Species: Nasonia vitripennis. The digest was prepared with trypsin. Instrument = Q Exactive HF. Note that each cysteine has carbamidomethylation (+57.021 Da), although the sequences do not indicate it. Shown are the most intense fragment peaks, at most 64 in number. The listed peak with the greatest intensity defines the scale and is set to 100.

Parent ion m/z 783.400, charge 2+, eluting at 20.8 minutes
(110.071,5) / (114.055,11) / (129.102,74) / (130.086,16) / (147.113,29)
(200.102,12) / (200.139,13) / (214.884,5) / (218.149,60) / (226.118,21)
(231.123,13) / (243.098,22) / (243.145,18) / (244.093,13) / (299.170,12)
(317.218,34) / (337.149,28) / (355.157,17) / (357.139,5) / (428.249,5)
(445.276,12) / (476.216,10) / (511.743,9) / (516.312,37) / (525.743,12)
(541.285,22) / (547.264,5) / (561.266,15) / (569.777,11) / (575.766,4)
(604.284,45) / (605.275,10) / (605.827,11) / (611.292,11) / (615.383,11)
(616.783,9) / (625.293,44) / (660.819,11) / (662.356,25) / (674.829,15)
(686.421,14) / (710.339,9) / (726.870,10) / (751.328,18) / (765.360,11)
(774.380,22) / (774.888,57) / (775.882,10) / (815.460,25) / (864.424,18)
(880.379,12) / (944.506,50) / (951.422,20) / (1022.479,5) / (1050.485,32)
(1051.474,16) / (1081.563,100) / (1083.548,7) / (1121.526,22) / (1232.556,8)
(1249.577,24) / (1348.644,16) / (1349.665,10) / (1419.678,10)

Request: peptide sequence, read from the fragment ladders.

In neutral form, the 2+ precursor at m/z 783.400 has a mass of 1564.785 Da.

In the y series, reading runs from the C-terminus and begins at water plus a proton (19.018):
y1 147.113: +128.095 = K
y2 218.149: +71.036 = A
y3 317.218: +99.069 = V
y4 445.276: +128.058 = Q
y5 516.312: +71.036 = A
y6 615.383: +99.071 = V
y7 686.421: +71.038 = A
y8 815.460: +129.039 = E
y9 944.506: +129.046 = E
y10 1081.563: +137.057 = H
Last y -> MH+ (whole peptide): 484.23 = a gap, not read here

Reading the b ions from the N-terminus, with a proton (1.007) as the start:
b1 114.055: +113.048 = A with the terminal +42.01
b2 243.098: +129.043 = E
b3 357.139: +114.041 = N
b(n) 751.328: +394.189 = a gap, not read here
b(n) 880.379: +129.051 = E
b(n) 951.422: +71.043 = A
b(n) 1050.485: +99.063 = V
b(n) 1121.526: +71.041 = A
b(n) 1249.577: +128.051 = Q
b(n) 1348.644: +99.067 = V
b(n) 1419.678: +71.034 = A
From the last b ion to the whole peptide (MH+ - H2O): 128.10 = K

Joining the ladders at b 357.139 and y 1081.563: 128.10 = K

The spectrum matches (+42.01)-AENKHEEAVAQVAK, whose calculated mass is 1564.785 Da.

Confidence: very strong, 99%
Ions assigned: 1081.563 (y10), 129.102 (y1-18), 218.149 (y2), 774.888 (parent-17^2), 944.506 (y9), 604.284 (b5-18), 625.293 (b11^2), 516.312 (y5), 317.218 (y3), 1050.485 (b9), 147.113 (y1), 815.460 (y8), 662.356 (y12^2), 1249.577 (b11), 1121.526 (b10), 243.098 (b2), 774.380 (parent-18^2), 541.285 (y10^2), 951.422 (b8), 243.145 (int. NK), 751.328 (b6), 130.086 (y1-17), 1348.644 (b12), 674.829 (b12^2), 561.266 (b10^2), 686.421 (y7), 200.139 (y2-18), 244.093 (int. EN), 880.379 (b7), 200.102 (int. AQ), 525.743 (b9^2), 445.276 (y4), 299.170 (int. VAQ), 114.055 (b1), 615.383 (y6), 726.870 (y13^2), 605.275 (b5-17), 1419.678 (b13), 476.216 (b8^2), 616.783 (b11-17^2), 710.339 (b13^2), 1232.556 (b11-17), 357.139 (b3), 110.071 (immonium H), 428.249 (y4-17)